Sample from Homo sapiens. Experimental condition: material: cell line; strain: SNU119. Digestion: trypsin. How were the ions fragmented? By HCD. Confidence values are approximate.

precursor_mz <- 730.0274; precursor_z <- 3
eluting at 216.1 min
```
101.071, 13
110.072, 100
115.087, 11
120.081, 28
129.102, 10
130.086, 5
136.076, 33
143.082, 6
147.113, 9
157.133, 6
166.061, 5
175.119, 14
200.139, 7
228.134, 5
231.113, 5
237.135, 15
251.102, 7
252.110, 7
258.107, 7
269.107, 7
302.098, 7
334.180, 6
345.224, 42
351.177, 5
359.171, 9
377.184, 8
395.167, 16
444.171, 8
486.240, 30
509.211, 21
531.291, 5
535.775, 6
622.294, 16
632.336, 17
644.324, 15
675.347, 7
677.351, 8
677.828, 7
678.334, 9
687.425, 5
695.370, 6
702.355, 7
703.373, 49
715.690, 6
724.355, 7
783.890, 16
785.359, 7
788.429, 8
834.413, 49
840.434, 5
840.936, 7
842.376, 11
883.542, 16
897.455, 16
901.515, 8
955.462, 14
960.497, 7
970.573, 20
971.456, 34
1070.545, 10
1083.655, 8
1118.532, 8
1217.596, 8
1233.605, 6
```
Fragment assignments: imm(H) 110.072, imm(Y) 136.076, y1 175.119, NI-CO internal 200.139, NI internal 228.134, VH internal 237.135, HN internal 252.110, b2 258.107, HM internal 269.107, y3 345.224, VHN internal 351.177, b3 395.167, y9++ 486.240, b4 509.211, y5 531.291, y10++ 535.775, b5 622.294, y6 632.336, y17+++ 644.324, y18+++ 677.351, b11++ 677.828, b11++ M+1 678.334, y13++ 702.355, y7 703.373, precursor-NH3+++ 724.355, y14++ 783.890, b6 785.359, y8 834.413, y15++ 840.434, y15++ M+1 840.936, b7 842.376, y16++ 897.455, b8 955.462, y10 1070.545, b9 1118.532, b10 1217.596, y11 1233.605
Best candidate: [+43.0058]-DVHNIYGLYVHMATADGLR [secure, 99%]
Mods: carbamylation on the N-terminus
Molecular formula: C96H146N28O29S
Mass error: +3.3 ppm
Share of listed intensity explained: 69%
Backbone bonds with an ion: 16 of 18
Source protein: Neutral alpha-glucosidase AB (GANAB, Q14697)
Species: Homo sapiens